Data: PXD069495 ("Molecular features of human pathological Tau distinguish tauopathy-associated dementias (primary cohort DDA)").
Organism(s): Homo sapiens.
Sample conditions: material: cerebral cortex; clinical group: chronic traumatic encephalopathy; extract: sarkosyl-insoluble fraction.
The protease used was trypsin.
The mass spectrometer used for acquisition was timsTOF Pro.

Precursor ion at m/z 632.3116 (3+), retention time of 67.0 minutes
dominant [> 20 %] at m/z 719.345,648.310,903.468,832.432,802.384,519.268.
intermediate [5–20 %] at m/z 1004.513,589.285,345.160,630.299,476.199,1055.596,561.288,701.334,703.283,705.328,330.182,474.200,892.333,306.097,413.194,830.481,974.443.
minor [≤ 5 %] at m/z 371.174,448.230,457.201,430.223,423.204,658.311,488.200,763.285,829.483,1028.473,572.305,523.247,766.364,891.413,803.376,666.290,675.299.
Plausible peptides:
1. AVC(pam)MLSNTTAIAEAW(ox)AR [70%]
2. none of these [30%]
Neutral mass: 1893.913 Da
Identified fragments:
ion	m/z
b3+	345.160
y3-H2O+	430.223
y3+	448.230
int AEAW(ox)	474.200
b4+	476.199
y4+	519.268
a5+	561.288
b5+	589.285
y5-H2O+	630.299
y5+	648.310
b6-H2O+	658.311
y6-H2O+	701.334
y6+	719.345
y7+	832.432
b8+	891.413
y8+	903.468
b9-H2O+	974.443
y9+	1004.513